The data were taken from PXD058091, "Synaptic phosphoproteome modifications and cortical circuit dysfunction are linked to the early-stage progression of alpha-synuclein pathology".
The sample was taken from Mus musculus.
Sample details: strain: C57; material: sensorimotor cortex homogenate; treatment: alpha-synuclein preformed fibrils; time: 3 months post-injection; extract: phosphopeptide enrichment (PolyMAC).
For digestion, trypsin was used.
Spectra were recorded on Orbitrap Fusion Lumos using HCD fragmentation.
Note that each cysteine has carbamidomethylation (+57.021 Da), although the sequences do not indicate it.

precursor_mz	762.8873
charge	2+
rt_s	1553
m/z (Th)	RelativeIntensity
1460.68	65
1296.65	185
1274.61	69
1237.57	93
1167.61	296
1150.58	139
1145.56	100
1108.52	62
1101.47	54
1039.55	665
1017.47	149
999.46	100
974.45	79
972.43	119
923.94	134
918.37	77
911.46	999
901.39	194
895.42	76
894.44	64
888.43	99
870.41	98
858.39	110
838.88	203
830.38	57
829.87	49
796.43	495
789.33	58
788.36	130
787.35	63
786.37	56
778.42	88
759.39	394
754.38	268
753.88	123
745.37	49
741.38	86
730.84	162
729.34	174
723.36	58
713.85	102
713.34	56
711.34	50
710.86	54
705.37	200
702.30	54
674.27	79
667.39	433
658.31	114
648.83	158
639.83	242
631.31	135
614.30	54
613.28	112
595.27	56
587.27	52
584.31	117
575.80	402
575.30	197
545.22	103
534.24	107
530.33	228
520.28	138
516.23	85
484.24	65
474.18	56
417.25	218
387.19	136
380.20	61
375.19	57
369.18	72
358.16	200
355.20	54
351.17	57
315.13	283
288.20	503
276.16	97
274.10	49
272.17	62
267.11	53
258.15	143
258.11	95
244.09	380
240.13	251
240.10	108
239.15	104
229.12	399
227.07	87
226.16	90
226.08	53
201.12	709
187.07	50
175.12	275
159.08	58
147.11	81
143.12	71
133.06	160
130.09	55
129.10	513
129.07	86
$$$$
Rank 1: DLEQKDEHLELR (very strong, 99%)
Modified residues: none | Molecular formula: C64H105N19O24 | Precursor mass error: +1.4 ppm | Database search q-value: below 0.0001 | Protein: Microtubule-associated protein 1A (Map1a, Q9QYR6) | Measured neutral mass: 1523.760 Da
Peak assignments: y1+ (175.12); y2+ (288.20); y3+ (417.25); y4+ (530.33); y5+ (667.39); y6+ (796.43); y7+ (911.46); y8+ (1039.55); y8++ (520.28); y9+ (1167.61); y9++ (584.31); y10+ (1296.65); y10++ (648.83); y11++ (705.37); b2+ (229.12); b3+ (358.16); b6+ (729.34); b7+ (858.39); b9+ (1108.52); b10+ (1237.57); y6-H2O+ (778.42); y7-NH3+ (894.44); y9-NH3+ (1150.58); y9-H2O++ (575.30); y9-NH3++ (575.80); y10-H2O++ (639.83); b6-H2O+ (711.34); a2+ (201.12); p-H2O++ (753.88); p-NH3++ (754.38); EQ-H2O internal (240.10); EQ internal (258.11); EH internal (267.11); EHL internal (380.20)